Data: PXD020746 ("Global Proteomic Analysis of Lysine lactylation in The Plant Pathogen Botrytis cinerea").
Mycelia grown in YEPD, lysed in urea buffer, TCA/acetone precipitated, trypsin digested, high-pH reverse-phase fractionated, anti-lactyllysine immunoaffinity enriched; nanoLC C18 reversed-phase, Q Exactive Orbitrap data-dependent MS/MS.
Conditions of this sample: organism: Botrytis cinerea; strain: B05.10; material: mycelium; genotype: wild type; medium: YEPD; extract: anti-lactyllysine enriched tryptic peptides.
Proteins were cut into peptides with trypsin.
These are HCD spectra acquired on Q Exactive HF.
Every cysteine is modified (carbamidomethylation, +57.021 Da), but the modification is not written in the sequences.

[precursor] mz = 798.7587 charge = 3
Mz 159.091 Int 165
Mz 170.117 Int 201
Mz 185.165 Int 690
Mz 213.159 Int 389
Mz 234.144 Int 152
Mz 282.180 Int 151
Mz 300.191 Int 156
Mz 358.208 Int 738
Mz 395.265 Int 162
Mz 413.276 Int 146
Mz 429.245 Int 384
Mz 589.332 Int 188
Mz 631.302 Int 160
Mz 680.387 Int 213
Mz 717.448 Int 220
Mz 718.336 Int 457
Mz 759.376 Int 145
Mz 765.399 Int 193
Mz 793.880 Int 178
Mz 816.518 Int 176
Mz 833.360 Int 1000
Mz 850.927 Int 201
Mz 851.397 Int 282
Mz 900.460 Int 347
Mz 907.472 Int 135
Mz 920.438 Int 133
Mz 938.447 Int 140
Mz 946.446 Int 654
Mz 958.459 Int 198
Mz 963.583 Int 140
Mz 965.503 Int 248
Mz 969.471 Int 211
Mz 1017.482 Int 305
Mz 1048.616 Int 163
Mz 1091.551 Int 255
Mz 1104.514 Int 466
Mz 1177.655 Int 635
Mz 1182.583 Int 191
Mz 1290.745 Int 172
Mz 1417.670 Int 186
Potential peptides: {"VLSLISNHIAEISAIDSSDAPNK": "99%"}
Theoretical neutral mass: 2393.2438 Da; Mass error: +4.4 ppm; Intensity explained: 68%; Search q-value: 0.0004; Measured neutral mass: 2393.254 Da; Order taken from the database: V1-L2, I5-I9, S18-D19, P21-K23
Fragment matches:
mz,ion
833.360,y(8)
358.208,y(3)
185.165,a(2)
946.446,y(9)
1177.655,b(11)
1104.514,y(11)
718.336,y(7)
213.159,b(2)
429.245,y(4)
1017.482,y(10)
1091.551,y(21)++
680.387,b(13)-H2O++
589.332,b(11)++
1417.670,y(14)
1290.745,b(12)
1048.616,b(10)
395.265,b(4)-H2O
631.302,y(6)
300.191,b(3)
282.180,b(3)-H2O
413.276,b(4)